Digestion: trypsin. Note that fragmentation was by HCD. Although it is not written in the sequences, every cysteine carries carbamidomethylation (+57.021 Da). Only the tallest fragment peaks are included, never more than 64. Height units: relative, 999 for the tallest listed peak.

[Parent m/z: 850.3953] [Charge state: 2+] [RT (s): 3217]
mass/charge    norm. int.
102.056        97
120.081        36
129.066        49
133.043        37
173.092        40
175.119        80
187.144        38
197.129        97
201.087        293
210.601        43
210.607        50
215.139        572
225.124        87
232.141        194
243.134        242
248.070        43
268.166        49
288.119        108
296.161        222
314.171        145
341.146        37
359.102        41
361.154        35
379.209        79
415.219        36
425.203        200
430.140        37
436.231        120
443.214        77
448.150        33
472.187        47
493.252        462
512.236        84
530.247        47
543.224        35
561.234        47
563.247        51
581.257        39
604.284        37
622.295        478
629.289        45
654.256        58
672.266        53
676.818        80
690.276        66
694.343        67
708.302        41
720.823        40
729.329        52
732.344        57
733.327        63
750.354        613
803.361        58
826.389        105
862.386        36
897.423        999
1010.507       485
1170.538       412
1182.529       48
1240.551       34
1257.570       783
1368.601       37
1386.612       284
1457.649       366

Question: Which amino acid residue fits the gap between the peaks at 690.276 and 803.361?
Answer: Gap of 113.085 observed, consistent with residue mass 113.084 for leucine or isoleucine (L/I).

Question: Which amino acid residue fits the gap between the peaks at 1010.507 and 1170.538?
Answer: Measured gap 160.031 versus residue mass 160.031: a match to cysteine (C) with carbamidomethylation.

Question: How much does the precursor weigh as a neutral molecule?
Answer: In daltons, 1698.776, from (m/z − 1.00728) × 2.

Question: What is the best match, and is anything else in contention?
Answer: EIAESCLFQEGGFGR
Est. probability: 0.99
Other possibilities: nothing close

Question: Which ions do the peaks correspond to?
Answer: 897.423: y8 | 1257.570: y11 | 750.354: y7 | 215.139: a2 | 1010.507: y9 | 622.295: y6 | 493.252: y5 | 1170.538: y10 | 1457.649: y13 | 201.087: internal AE | 1386.612: y12 | 243.134: b2 | 296.161: b3-H2O | 425.203: b4-H2O | 232.141: y2 | 314.171: b3 | 436.231: y4 | 288.119: internal AES | 102.056: a1 | 225.124: b2-H2O | 512.236: b5-H2O | 175.119: y1 | 379.209: y3 | 443.214: b4 | 690.276: b6 | 733.327: y7-NH3 | 803.361: b7 | 732.344: y7-H2O | 672.266: b6-H2O | 729.329: y13++ | 530.247: b5 | 629.289: y11++ | 248.070: internal SC | 173.092: internal AE-CO | 133.043: immonium C(cam) | 604.284: y6-H2O | 1368.601: y12-H2O | 120.081: immonium F | 415.219: a4 | 361.154: internal SCL | 1240.551: y11-NH3 | 448.150: internal AESC

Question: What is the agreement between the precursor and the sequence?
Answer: m/z (calc) = 850.3909; error = +5.2 ppm.

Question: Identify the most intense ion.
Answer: What appears at m/z 897.423 is y8, namely the last 8 residues (FQEGGFGR), charge 1+.

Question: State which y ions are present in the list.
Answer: y1, y2, y3, y4, y5, y6, y7, y8, y9, y10, y11, y12 and y13.

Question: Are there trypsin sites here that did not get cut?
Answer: Missed cleavages: none.